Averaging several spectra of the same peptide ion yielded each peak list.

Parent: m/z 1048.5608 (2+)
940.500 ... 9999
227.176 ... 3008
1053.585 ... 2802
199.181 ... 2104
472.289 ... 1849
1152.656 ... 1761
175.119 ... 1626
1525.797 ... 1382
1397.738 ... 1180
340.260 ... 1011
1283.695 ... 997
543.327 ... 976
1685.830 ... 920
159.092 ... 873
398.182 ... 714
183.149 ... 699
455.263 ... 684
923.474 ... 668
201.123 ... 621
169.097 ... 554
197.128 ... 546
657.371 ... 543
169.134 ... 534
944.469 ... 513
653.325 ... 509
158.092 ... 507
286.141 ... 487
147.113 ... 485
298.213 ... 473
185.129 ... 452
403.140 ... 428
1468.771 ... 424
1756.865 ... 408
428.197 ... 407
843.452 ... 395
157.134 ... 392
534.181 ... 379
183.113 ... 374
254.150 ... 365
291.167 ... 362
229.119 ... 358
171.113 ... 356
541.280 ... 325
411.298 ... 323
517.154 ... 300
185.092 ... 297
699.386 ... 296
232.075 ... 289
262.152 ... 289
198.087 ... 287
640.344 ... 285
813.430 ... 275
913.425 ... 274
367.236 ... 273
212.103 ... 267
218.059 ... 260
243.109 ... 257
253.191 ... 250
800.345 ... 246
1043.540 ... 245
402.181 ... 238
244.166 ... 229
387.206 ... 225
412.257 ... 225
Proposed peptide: LLLAC[Carbamidomethyl]GANMVIPWNAPLSR (high)
Modifications: carbamidomethylation on C5; Molecular formula: C94H154N26O24S2; Theoretical neutral mass: 2095.1071 Da; Share of listed intensity explained: 83%; Protein match: Cyclic di-GMP binding protein BcsE (bcsE, P37657); Position in protein: 312-330; Taxon: Escherichia coli
Peak assignments:
940.500 ... 9999 "y8"
227.176 ... 3008 "b2"
1053.585 ... 2802 "y9"
199.181 ... 2104 "a2"
472.289 ... 1849 "y4"
1152.656 ... 1761 "y10"
175.119 ... 1626 "y1"
1525.797 ... 1382 "y14"
1397.738 ... 1180 "y12"
340.260 ... 1011 "b3"
1283.695 ... 997 "y11"
543.327 ... 976 "y5"
1685.830 ... 920 "y15"
159.092 ... 873 "imm(W)"
398.182 ... 714 "int PWN"
183.149 ... 699 "n/a"
455.263 ... 684 "y4-17"
923.474 ... 668 "y8-17"
201.123 ... 621 "int LS"
169.097 ... 554 "int AP"
197.128 ... 546 "n/a"
657.371 ... 543 "y6"
169.134 ... 534 "n/a"
944.469 ... 513 "b9"
653.325 ... 509 "n/a"
158.092 ... 507 "y1-17"
286.141 ... 487 "n/a"
147.113 ... 485 "n/a"
298.213 ... 473 "int LLA"
185.129 ... 452 "int LA"
403.140 ... 428 "int C[Carbamidomethyl]GAN"
1468.771 ... 424 "y13"
1756.865 ... 408 "y16"
428.197 ... 407 "n/a"
843.452 ... 395 "y7"
157.134 ... 392 "int LA-28"
534.181 ... 379 "n/a"
183.113 ... 374 "int LS-18"
254.150 ... 365 "n/a"
291.167 ... 362 "n/a"
229.119 ... 358 "n/a"
171.113 ... 356 "n/a"
541.280 ... 325 "n/a"
411.298 ... 323 "b4"
517.154 ... 300 "n/a"
185.092 ... 297 "n/a"
699.386 ... 296 "b7"
232.075 ... 289 "int AC[Carbamidomethyl]"
262.152 ... 289 "y2"
198.087 ... 287 "n/a"
640.344 ... 285 "y6-17"
813.430 ... 275 "b8"
913.425 ... 274 "n/a"
367.236 ... 273 "n/a"
212.103 ... 267 "n/a"
218.059 ... 260 "int C[Carbamidomethyl]G"
243.109 ... 257 "int GAN"
253.191 ... 250 "n/a"
800.345 ... 246 "n/a"
1043.540 ... 245 "b10"
402.181 ... 238 "int LAC[Carbamidomethyl]G"
244.166 ... 229 "n/a"
387.206 ... 225 "n/a"
412.257 ... 225 "n/a"

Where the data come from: The biological source of the sample is Escherichia coli. How were the ions fragmented? By HCD.